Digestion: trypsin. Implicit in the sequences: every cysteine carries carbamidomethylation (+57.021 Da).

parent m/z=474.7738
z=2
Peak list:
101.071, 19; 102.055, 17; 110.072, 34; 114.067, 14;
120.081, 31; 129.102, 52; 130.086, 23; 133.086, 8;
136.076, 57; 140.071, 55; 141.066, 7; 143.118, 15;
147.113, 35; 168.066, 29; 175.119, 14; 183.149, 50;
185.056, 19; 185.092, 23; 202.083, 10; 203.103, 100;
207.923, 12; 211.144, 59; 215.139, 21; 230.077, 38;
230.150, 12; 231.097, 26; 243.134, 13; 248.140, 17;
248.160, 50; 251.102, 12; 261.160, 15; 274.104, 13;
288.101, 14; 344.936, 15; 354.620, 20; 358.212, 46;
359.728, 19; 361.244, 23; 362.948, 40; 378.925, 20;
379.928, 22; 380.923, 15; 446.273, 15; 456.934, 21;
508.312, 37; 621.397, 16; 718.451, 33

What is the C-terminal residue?
Lysine, written K.

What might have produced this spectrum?
TEPLFLTK
Conf.: 0.99
Alternative assignments: nothing close

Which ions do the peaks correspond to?
203.103 → a2+
129.102 → y1-H2O+
248.160 → y2+
358.212 → PLF internal
508.312 → y4+
147.113 → y1+
718.451 → y6+
120.081 → F immonium
231.097 → b2+
361.244 → y3+
130.086 → y1-NH3+
359.728 → y6++
102.055 → E immonium
621.397 → y5+
230.150 → y2-H2O+

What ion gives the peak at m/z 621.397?
Assignment for m/z 621.397: y5+, i.e. the last 5 residues (LFLTK), charge 1+.

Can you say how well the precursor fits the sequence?
Compared with the calculated m/z (474.7737), the error amounts to +0.3 ppm.